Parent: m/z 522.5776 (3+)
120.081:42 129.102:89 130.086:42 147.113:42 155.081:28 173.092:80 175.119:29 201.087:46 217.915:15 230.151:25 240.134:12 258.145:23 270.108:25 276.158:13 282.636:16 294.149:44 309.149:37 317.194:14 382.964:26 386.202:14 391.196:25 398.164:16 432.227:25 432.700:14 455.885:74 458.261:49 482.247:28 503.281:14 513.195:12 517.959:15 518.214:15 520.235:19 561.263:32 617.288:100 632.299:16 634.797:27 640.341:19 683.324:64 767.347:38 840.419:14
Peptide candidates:
* AEPGDQQAEHVQEK (high)
Modified residues: none; Theoretical neutral mass: 1564.7118 Da; Mass error: -0.5 ppm; Bonds covered: 7 of 13; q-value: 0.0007
Marked peaks: [(129.102, "y1-H2O"), (130.086, "y1-NH3"), (147.113, "y1"), (173.092, "a2"), (201.087, "b2"), (258.145, "y2-H2O"), (270.108, "internal PGD"), (276.158, "y2"), (386.202, "y3-H2O"), (398.164, "internal PGDQ"), (455.885, "y12+++"), (503.281, "y4"), (634.797, "y11++"), (640.341, "y5"), (683.324, "y12++"), (840.419, "y7")]

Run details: The material is from Mus musculus. Sample details: material: testis; treatment: immunoprecipitation with anti-SPPL2c beads; extract: 0.5% DDM lysate, on-bead tryptic digest. The proteins had been digested by trypsin. Instrument = Q Exactive HF.